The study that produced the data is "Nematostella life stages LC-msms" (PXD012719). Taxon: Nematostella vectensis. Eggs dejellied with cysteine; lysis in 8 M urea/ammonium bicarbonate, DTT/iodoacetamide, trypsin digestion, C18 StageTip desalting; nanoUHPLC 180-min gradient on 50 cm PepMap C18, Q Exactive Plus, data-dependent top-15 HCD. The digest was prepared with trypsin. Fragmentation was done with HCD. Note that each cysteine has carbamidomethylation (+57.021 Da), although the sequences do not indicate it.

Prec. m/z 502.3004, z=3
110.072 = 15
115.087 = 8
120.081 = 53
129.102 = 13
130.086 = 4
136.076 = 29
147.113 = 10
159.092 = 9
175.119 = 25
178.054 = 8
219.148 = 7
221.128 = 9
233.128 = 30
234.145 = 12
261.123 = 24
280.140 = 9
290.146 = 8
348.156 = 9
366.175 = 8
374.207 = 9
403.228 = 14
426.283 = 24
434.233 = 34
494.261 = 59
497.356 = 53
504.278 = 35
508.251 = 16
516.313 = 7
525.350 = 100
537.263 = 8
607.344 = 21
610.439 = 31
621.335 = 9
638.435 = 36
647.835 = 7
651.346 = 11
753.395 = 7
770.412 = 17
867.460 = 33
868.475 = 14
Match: RIVGVIPYLPYSK
Confidence in the match: firm
Molecular formula: C73H117N17O17; Error: -1.3 ppm; Matched intensity: 66%; Cleavages seen: 8 of 12; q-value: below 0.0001; Protein: ribose-phosphate diphosphokinase (NEMVEDRAFT_v1g238966, A7RKP7); Position in protein: 93-105; Taxon: Nematostella vectensis
Assigned peaks:
m/z 129.102: y1-H2O+
m/z 130.086: y1-NH3+
m/z 136.076: imm(Y)
m/z 147.113: y1+
m/z 233.128: int PY-CO
m/z 234.145: y2+
m/z 261.123: int PY
m/z 348.156: int PYS
m/z 374.207: int IPY
m/z 426.283: b4+
m/z 434.233: y7++
m/z 494.261: y4+
m/z 497.356: a5+
m/z 525.350: b5+
m/z 607.344: y5+
m/z 610.439: a6+
m/z 638.435: b6+
m/z 770.412: y6+
m/z 867.460: y7+
Another precursor seems to contribute: AAHLDIETFTLDR, 3+, precursor 501.26. Ions: y1+ 175.119, b3+ 280.140, y2+ 290.146, y3+ 403.228, y4+ 504.278, b5+ 508.251, b6+ 621.335, y5+ 651.346